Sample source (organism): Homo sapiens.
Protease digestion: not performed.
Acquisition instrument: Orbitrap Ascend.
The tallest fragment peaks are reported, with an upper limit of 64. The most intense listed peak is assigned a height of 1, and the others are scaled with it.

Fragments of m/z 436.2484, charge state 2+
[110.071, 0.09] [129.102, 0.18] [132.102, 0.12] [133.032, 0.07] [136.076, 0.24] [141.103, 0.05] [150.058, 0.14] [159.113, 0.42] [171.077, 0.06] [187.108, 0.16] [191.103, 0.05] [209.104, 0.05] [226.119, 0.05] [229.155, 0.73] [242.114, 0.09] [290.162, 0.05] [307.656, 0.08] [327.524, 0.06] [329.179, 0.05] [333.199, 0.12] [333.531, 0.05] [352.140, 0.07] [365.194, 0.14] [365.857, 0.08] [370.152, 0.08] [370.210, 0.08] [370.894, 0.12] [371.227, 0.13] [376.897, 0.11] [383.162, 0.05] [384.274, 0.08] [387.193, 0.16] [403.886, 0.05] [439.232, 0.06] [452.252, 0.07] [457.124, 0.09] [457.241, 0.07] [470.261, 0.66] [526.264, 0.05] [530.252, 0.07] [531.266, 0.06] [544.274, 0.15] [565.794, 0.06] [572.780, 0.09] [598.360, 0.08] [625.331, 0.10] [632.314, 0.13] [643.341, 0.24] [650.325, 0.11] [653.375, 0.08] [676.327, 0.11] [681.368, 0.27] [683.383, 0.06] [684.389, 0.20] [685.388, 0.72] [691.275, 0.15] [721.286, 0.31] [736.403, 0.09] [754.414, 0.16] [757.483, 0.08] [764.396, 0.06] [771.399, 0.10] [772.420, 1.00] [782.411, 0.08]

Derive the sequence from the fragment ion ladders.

Converting the precursor at m/z 436.2484 (2+) to neutral mass gives 870.482 Da.

y series read C-terminus first; origin at water plus a proton (19.018):
y1 132.102: +113.084 = L/I
y2 229.155: +97.053 = P
y ion 470.261: +241.106 = unidentified residues
y ion 598.360: +128.099 = K
y ion 685.388: +87.028 = S
y ion 772.420: +87.032 = S
From the final y ion to the whole peptide (MH+): 99.07 = V

b series, N-terminal residue first, counted from a proton (1.007):
b2 187.108: +186.101 = maybe S + V; order not shown
b ion 643.341: +456.233 = unidentified residues
Remaining mass between the last b ion and MH+ - H2O: 210.14 = maybe L/I + P; order not shown

Combined: VSSK{241.106}PL. These steps give only the mass of each gap. I and L are not distinguished.

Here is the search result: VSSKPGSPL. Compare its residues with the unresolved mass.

241.106 = PGS (calculated 241.106)
Its calculated mass is 870.481 Da, and the precursor gives 870.482.

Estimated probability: 99%
Fragment assignments:
  132.102 y1 +L
  229.155 y2 +P
  470.261 y5 +PGS
  598.360 y6 +K
  685.388 y7 +S
  772.420 y8 +S
  187.108 b2 +VS
  643.341 b7
  452.252 y5-H2O
  754.414 y8-H2O
  625.331 b7-H2O
  159.113 a2
  242.114 internal PGS
  370.210 internal SKPG